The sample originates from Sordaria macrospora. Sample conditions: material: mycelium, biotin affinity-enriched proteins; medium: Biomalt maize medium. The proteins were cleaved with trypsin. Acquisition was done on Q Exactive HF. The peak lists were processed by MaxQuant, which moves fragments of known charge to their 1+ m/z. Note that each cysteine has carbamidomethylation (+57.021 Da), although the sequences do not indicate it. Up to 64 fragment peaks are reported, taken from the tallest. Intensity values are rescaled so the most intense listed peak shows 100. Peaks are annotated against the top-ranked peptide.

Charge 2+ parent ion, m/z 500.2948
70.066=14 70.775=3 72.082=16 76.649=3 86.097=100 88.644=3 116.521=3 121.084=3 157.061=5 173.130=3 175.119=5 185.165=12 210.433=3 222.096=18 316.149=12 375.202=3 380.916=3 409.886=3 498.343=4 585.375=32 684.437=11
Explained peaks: 175.119: y1 +R, 498.343: y4 +PLL, 585.375: y5 +S, 684.437: y6 +V, 316.149: b3 +SDL, 70.066: Imm-P, 72.082: Imm-V, 86.097: Imm-L/I
First choice: SDLVSPLLR
Probability correct: 99%
Explained intensity: 75%
Bond coverage: 4 of 8
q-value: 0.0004
Source protein: Gelsolin (SMACR_02222, A0A8S8ZRN0)
Location: 573-581
Stretches of unproven order: S1-L3, P6-L8